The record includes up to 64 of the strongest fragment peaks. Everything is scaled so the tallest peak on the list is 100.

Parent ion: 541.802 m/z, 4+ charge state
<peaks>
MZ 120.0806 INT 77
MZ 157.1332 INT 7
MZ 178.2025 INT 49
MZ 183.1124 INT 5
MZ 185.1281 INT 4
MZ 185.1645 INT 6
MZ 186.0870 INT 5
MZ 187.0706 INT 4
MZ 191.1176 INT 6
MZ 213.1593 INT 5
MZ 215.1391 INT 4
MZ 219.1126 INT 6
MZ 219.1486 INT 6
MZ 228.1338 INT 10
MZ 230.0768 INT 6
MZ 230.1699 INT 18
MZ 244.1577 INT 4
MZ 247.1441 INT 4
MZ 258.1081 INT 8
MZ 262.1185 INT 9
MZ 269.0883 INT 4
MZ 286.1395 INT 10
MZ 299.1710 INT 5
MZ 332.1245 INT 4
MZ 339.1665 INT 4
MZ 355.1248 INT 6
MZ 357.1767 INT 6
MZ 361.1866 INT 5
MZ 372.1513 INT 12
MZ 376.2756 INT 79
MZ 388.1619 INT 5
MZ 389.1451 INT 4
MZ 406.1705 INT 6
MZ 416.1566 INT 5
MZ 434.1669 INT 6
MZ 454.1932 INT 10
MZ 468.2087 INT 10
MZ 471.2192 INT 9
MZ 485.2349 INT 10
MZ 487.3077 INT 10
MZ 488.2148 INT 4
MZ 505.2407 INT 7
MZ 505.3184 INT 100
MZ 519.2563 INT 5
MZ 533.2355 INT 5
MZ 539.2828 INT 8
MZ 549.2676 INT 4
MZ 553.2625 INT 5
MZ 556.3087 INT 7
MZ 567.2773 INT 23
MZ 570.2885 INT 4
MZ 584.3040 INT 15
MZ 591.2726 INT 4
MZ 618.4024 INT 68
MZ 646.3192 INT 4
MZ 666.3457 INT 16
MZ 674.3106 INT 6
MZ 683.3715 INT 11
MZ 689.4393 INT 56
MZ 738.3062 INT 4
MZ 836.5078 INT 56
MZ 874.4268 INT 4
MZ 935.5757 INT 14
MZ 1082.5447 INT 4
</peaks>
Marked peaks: 376.2756 [y(1) +K[TMT6plex]]; 505.3184 [y(2) +E]; 618.4024 [y(3) +L]; 689.4393 [y(4) +A]; 836.5078 [y(5) +F]; 935.5757 [y(6) +V]; 228.1338 [b(2) +LN]; 299.1710 [b(3) +A]; 485.2349 [b(5) +GE]; 584.3040 [b(6) +V]; 683.3715 [b(7) +V]; 1082.5447 [b(12)]; 487.3077 [y(2)-H2O]; 244.1577 [y(2)-H2O^2]; 339.1665 [b(4)-NH3]; 468.2087 [b(5)-NH3]; 567.2773 [b(6)-NH3]; 666.3457 [b(7)-NH3]; 556.3087 [a(6)]; 157.1332 [internal AL-CO]; 185.1281 [internal AL]; 185.1645 [internal VI-CO]; 186.0870 [internal NA]; 187.0706 [internal GE]; 191.1176 [internal FA-CO]; 213.1593 [internal VI]; 219.1126 [internal FA]; 219.1486 [internal FV-CO]; 230.0768 [internal GDG]; 247.1441 [internal FV]; 258.1081 [internal AGE]; 262.1185 [internal GGF]; 286.1395 [internal GEV]; 357.1767 [internal AGEV]; 361.1866 [internal GGFV]; 372.1513 [internal NAGE]; 120.0806 [immonium F]; 230.1699 [cleaved tag]
Sequence: LNAGEVVIGDGGFVFALEK[TMT6plex]
Confidence: very strong, 99%
Monoisotopic mass: 2163.1779 Da
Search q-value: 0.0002
Residues whose order the peaks leave open: L1-N2, G4-E5, I8-G12

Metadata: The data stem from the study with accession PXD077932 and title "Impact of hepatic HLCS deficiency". Source species: Mus musculus. The protein sample was treated with trypsin for digestion. Peptides were fragmented with HCD and the spectra were recorded on Orbitrap Fusion Lumos.